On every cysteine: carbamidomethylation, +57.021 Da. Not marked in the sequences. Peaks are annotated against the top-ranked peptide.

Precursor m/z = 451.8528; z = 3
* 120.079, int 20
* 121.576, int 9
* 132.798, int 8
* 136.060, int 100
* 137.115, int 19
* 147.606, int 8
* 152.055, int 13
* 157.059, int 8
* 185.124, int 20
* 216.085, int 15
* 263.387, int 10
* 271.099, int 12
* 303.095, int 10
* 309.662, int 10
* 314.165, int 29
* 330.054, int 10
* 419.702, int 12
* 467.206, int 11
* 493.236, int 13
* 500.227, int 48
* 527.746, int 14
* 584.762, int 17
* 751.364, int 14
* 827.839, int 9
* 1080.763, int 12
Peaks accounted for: 185.124 y1 | 314.165 y2 | 500.227 y4 | 751.364 y6 | 419.702 y7 2+ | 493.236 y8 2+ | 309.662 y5-H2O 2+ | 527.746 y9-H3PO4 2+ | 584.762 y10-H3PO4 2+ | 271.099 b3-H3PO4 | 120.079 imm(F)
Best candidate: SNS(ph)FSDK(+8)GEER(+10)
ID confidence: strong, 95%
Molecular formula: C38[13C]12H79N10[15N]6O25P; Precursor mass error: +0.1 ppm; Explained intensity: 46%; Bond coverage: 6 of 10; Protein: Cytoplasmic dynein 2 intermediate chain 1 (DYNC2I1, Q8WVS4); Position in protein: 245-255; Observed mass: 1352.537 Da; Residues whose order the peaks leave open: S1-S3, D6-K7, G8-E9

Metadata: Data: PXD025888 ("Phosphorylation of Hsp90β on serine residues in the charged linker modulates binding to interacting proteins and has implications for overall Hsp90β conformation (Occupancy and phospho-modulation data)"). Derived from Homo sapiens. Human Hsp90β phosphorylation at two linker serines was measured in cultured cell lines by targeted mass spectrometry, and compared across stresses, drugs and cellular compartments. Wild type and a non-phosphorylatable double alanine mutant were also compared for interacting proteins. The experiment used Orbitrap Fusion as its mass spectrometer.